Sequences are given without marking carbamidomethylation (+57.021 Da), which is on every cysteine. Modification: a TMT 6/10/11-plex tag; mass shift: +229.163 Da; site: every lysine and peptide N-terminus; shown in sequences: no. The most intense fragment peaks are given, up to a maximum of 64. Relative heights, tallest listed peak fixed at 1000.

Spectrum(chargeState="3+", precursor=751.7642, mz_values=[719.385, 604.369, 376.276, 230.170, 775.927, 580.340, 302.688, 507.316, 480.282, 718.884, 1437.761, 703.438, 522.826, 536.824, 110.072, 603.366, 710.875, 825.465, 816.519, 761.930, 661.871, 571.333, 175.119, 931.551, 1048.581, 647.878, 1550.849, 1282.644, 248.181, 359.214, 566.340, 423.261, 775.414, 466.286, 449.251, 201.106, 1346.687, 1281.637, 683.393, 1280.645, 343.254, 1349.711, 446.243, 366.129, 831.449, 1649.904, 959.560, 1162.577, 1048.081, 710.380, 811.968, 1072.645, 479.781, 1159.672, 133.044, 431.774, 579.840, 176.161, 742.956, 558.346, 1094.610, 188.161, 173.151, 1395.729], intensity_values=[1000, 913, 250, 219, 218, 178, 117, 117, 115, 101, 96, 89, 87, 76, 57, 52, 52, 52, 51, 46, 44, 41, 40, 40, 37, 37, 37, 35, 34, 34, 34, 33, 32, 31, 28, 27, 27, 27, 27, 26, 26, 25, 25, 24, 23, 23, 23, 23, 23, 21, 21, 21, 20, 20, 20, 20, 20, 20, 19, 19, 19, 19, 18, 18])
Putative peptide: EKENLSYDLVPMK - 0.99
Modified residues: only the fixed ones
Elemental formula: C93[13C]12H172N19[15N]3O29S
Error: +0.6 ppm
Share of listed intensity explained: 77%
Bonds covered: 11 of 12
Protein: Heat shock protein 105 kDa (Hsph1, Q66HA8)
Protein's organism: Rattus norvegicus
Precursor neutral mass: 2252.271 Da
Order taken from the database: K2-E3
Peak annotations: 376.276 y1 | 507.316 y2 | 604.369 y3 | 302.688 y3++ | 703.438 y4 | 816.519 y5 | 931.551 y6 | 1094.610 y7 | 359.214 b1 | 423.261 b3++ | 959.560 b4 | 480.282 b4++ | 1072.645 b5 | 536.824 b5++ | 1159.672 b6 | 580.340 b6++ | 661.871 b7++ | 1437.761 b8 | 719.385 b8++ | 1550.849 b9 | 775.927 b9++ | 1649.904 b10 | 825.465 b10++ | 571.333 b6-H2O++ | 710.380 b8-H2O++ | 710.875 b8-NH3++ | 366.129 int SYD | 230.170 intact tag

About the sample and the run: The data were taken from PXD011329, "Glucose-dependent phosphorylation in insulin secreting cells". Material from Rattus norvegicus was analysed. Sample details: strain: INS-1E; material: cell lysate; medium: Krebs-Ringer bicarbonate HEPES buffer; multiplexed conditions: high glucose 16.7 mM and low glucose 2.5 mM at 5, 30 and 60 min. Proteins were subjected to digestion with trypsin. Run on LTQ Orbitrap Elite.